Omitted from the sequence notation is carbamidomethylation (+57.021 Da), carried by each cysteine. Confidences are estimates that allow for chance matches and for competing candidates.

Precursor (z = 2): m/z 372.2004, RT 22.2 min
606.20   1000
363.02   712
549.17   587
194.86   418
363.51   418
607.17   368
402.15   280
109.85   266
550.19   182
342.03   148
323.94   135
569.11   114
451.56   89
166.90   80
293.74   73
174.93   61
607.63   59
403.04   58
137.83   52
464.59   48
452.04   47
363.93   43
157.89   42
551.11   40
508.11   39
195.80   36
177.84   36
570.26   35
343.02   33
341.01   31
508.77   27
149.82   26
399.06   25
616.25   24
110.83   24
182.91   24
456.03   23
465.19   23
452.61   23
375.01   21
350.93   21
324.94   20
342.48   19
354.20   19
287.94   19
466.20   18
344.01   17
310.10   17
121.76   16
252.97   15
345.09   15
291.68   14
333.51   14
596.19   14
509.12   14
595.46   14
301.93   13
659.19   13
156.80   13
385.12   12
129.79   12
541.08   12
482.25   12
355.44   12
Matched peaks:
157.89 → y1-NH3+
166.90 → a2+
174.93 → y1+
194.86 → b2+
323.94 → b3-H2O+
342.03 → b3+
363.02 → p-H2O++
399.06 → b4+
402.15 → y4+
403.04 → y4+ iso1
456.03 → b5+
549.17 → y5+
550.19 → y5+ iso1
569.11 → b6+
570.26 → b6+ iso1
606.20 → y6+
607.17 → y6+ iso1
Ranking:
* HGFGGLR: very strong
Formula: C33H50N12O8
Calculated mass: 742.3875 Da
Share of listed intensity explained: 70%
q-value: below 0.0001
Neutral mass: 742.386 Da

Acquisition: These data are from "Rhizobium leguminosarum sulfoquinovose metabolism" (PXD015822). The sample analysed here came from Rhizobium cf. leguminosarum. Digestion protease: trypsin. Data were collected with CID fragmentation on LTQ Orbitrap Elite. Expect fragment mass errors of up to 0.5 m/z.